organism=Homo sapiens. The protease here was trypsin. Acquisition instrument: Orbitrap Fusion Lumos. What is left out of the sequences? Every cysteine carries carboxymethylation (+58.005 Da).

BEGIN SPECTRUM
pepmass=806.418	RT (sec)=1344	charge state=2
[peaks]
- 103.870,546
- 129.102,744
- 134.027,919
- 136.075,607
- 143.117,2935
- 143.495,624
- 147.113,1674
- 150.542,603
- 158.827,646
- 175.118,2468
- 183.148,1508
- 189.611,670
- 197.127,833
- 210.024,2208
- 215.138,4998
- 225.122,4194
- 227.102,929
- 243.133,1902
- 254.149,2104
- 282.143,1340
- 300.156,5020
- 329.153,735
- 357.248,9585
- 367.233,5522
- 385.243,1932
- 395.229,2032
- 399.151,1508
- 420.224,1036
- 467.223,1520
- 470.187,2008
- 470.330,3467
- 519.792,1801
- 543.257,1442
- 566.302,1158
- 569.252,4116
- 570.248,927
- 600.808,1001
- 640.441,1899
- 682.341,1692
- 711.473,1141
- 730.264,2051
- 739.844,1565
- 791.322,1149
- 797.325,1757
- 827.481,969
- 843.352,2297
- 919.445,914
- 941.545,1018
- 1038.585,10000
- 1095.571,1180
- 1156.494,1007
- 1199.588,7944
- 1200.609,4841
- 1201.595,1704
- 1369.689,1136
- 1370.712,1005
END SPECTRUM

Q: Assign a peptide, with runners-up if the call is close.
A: ELGICPDDAAVIPIK
Reliability: 0.99

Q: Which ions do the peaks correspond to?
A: {"y1-H2O": 129.102, "y1": 147.113, "a2": 215.138, "b2-H2O": 225.122, "b2": 243.133, "b3-H2O": 282.143, "b3": 300.156, "y3": 357.248, "b4-H2O": 395.229, "int. PDDA": 399.151, "int. PDDAA": 470.187, "y4": 470.330, "y10(2+)": 519.792, "int. PDDAAV": 569.252, "y6": 640.441, "y7": 711.473, "y9": 941.545, "y10": 1038.585, "y11": 1199.588, "y13": 1369.689}

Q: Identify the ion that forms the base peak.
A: m/z 1038.585 is assigned as y10, that is, the last 10 residues (PDDAAVIPIK), charge 1+.

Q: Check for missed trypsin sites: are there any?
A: No site was missed.

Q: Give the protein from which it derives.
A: Prolactin-inducible protein (PIP, P12273), residues 119 to 133.